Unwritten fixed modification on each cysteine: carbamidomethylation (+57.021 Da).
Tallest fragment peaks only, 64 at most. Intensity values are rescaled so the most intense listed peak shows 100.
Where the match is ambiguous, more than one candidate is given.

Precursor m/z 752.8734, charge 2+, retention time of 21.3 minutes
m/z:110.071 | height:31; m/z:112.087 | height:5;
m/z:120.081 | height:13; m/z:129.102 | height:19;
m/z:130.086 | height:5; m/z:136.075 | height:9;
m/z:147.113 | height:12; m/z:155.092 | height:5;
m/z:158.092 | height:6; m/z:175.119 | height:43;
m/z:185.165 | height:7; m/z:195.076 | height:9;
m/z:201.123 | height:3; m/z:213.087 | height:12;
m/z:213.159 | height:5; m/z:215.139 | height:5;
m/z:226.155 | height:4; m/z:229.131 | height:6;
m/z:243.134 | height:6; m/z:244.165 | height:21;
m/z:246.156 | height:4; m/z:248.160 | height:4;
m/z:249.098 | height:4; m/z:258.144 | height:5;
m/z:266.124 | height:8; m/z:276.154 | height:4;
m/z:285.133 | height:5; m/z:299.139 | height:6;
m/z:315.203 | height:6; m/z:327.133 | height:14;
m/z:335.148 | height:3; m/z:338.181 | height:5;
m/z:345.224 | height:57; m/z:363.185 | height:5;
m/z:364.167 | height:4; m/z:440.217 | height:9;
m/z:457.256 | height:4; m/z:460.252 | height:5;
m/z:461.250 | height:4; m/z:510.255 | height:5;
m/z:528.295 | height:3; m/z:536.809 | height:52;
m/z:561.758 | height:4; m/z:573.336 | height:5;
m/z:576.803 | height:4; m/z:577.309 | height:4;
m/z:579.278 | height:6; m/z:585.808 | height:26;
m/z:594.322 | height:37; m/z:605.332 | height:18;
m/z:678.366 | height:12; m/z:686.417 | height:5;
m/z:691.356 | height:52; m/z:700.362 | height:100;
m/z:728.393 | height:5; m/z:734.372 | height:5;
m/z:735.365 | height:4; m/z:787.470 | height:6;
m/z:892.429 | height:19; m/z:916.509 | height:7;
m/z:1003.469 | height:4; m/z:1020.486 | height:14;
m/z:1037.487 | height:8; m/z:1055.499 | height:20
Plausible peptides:
1) LSFHQGCTIASQR: 0.99
Mods: only the fixed ones; Formula: C63H101N21O20S; Matched intensity: 19%; Bonds covered: 6 of 12; Protein: CD70 antigen (CD70, P32970); Position in protein: 145-157; Taxon: Homo sapiens; Precursor neutral mass: 1503.732 Da; Order not shown by the fragments: L1-S2, G6-I9, A10-Q12
Explained peaks: 110.071 immonium H, 112.087 immonium R-17, 120.081 immonium F, 158.092 y1-17, 175.119 y1, 201.123 b2, 461.250 y4, 579.278 y10^2, 892.429 y8, 1003.469 y9-17, 1020.486 y9

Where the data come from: Species of origin: Homo sapiens. The sample: strain: UM-UC-3; material: cultured cells; genotype: HDAC5 overexpression (lentiviral); health: urothelial carcinoma; medium: DMEM GlutaMAX with 10% fetal calf serum. Proteins were proteolysed with trypsin. How were the spectra acquired? On Q Exactive, using HCD.